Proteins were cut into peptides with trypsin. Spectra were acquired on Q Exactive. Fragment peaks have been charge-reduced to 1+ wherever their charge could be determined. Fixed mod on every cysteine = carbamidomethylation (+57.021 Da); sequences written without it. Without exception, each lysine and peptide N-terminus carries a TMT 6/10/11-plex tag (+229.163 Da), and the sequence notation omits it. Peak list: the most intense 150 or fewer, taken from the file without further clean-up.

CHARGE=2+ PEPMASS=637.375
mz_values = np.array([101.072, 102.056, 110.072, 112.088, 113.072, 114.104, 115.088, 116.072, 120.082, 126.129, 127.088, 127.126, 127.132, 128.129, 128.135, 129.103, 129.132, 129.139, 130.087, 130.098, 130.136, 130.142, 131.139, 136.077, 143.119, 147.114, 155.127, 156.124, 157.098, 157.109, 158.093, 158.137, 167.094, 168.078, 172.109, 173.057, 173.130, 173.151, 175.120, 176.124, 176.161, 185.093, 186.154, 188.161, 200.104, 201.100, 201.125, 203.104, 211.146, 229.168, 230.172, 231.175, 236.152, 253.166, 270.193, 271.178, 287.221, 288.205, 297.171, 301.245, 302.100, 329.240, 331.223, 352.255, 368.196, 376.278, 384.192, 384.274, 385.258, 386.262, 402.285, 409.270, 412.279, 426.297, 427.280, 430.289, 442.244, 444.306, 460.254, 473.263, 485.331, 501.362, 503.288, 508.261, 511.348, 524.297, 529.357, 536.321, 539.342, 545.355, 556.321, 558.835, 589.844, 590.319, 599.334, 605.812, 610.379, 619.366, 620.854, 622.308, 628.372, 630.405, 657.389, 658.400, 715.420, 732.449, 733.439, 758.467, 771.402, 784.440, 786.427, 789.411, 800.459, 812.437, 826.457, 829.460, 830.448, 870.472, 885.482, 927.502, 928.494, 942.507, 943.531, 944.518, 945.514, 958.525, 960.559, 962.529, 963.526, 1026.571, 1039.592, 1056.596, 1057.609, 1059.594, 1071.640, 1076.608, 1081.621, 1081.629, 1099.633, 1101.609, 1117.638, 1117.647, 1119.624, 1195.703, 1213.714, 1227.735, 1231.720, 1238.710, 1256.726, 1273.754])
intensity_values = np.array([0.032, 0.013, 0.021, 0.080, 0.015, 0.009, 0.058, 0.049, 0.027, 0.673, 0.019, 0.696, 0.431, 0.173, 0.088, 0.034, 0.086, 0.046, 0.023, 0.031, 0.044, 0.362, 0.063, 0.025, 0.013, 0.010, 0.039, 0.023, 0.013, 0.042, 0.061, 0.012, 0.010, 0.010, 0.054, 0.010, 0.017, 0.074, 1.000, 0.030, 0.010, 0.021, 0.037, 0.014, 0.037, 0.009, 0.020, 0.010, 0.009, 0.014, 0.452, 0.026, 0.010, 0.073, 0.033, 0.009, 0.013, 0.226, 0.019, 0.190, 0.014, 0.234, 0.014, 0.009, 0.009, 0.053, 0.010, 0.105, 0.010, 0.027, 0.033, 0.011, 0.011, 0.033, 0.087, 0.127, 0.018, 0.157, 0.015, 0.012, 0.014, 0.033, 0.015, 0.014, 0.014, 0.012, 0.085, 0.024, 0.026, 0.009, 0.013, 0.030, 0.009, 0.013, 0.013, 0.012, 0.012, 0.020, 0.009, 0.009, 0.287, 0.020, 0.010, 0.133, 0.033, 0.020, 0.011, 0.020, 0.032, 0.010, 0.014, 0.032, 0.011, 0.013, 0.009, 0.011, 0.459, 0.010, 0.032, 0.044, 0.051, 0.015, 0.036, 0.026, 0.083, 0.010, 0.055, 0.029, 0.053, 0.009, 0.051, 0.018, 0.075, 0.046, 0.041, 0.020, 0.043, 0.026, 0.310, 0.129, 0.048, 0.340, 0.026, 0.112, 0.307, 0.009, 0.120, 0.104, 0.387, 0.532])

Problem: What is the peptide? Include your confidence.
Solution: VTVEGDLRR
Posterior probability: 99%

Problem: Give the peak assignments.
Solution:
- Imm-E, 102.056
- Imm-R-17, 112.088
- tag reporter, 126.129
- tag reporter, 127.126
- tag reporter, 127.132
- tag reporter, 128.129
- tag reporter, 128.135
- tag reporter, 129.132
- tag reporter, 129.139
- tag reporter, 130.136
- tag reporter, 130.142
- tag reporter, 131.139
- y(1)-18, 157.109
- y(1)-17, 158.093
- internal GD, 173.057
- internal TV-28, 173.130
- y(1), 175.120
- y(1) iso1, 176.124
- internal TV, 201.125
- tag ion, 230.172
- tag ion iso1, 231.175
- internal LR, 270.193
- a(1), 301.245
- internal EGD, 302.100
- b(1), 329.240
- y(2), 331.223
- b(2)-18, 412.279
- y(3)-18, 426.297
- y(3)-17, 427.280
- b(2), 430.289
- internal GDLR, 442.244
- y(3), 444.306
- y(8)^2, 473.263
- a(3), 501.362
- b(3)-18, 511.348
- b(3), 529.357
- y(5)-17, 599.334
- precursor-18^2, 628.372
- a(4), 630.405
- b(4), 658.400
- b(5), 715.420
- b(6)-18, 812.437
- y(7)-18, 826.457
- b(6), 830.448
- y(8)-18, 927.502
- y(8)-17, 928.494
- b(7), 943.531
- y(8), 945.514
- a(8), 1071.640
- b(8)-18, 1081.621
- b(8), 1099.633
- precursor, 1273.754

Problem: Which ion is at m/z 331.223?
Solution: m/z 331.223 is assigned as y(2), that is, the last 2 residues (RR), charge 1+.

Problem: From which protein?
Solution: Small ribosomal subunit protein uS13 (rpsM, Q0K642), residues 63 to 71.

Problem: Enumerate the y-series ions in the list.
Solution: y1, y2, y3 and y8.